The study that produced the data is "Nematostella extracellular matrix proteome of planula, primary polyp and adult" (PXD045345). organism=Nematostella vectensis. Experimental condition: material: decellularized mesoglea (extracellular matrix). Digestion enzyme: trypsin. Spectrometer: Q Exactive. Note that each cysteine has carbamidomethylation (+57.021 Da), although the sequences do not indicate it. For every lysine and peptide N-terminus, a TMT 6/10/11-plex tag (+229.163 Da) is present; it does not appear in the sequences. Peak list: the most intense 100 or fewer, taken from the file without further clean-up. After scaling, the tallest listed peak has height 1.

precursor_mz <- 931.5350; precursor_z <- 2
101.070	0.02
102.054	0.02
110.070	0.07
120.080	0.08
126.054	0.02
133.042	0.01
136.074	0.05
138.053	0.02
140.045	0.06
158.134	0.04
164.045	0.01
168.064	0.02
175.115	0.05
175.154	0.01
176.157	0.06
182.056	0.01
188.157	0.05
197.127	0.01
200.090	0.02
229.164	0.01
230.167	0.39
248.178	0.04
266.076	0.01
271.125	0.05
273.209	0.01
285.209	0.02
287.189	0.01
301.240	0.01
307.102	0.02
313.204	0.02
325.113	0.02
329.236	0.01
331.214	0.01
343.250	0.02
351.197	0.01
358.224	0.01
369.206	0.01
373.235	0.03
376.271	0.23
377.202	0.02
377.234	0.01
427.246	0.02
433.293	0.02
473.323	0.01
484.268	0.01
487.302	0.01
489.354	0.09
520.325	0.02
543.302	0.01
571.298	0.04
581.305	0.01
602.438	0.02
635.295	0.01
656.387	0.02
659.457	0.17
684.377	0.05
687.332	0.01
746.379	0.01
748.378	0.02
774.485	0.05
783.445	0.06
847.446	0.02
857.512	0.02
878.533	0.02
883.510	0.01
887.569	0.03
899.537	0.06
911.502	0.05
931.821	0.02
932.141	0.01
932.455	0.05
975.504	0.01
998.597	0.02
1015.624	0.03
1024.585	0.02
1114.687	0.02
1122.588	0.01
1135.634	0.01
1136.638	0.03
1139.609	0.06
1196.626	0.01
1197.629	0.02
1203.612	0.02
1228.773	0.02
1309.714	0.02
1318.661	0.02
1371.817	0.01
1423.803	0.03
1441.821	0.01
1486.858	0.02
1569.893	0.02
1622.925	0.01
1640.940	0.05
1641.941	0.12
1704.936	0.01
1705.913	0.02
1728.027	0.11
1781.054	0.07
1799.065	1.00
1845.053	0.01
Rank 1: M(+15.99)NGSLVQIDGILK (99%)
Modified residues: oxidation on M1 | Elemental formula: C76[13C]8H146N18[15N]2O24S | Precursor error: -10.4 ppm | Intensity explained: 36% | Protein: Triosephosphate isomerase (NEMVEDRAFT_v1g166299, A7S4D2) | Organism: Nematostella vectensis | Precursor neutral mass: 1861.055 Da | Residues whose order the peaks leave open: G3-S4
Peak assignments:
intact tag	230.167
y1	376.271
y4	659.457
y2	489.354
b6-CH4SO	783.445
b9-CH4SO	1139.609
parent-CH4SO(2+)	899.537
b7-CH4SO	911.502
y5	774.485
b5-CH4SO	684.377
b4-CH4SO	571.298
y6	887.569
y7	1015.624
y8	1114.687
b8-CH4SO	1024.585
b2-CH4SO	427.246
Q immonium	101.070
b6	847.446
b1	377.202
b5	748.378
b9	1203.612
b11-CH4SO	1309.714
y3	602.438
y7-NH3	998.597
b3-CH4SO	484.268
b4	635.295
b7	975.504
y11	1371.817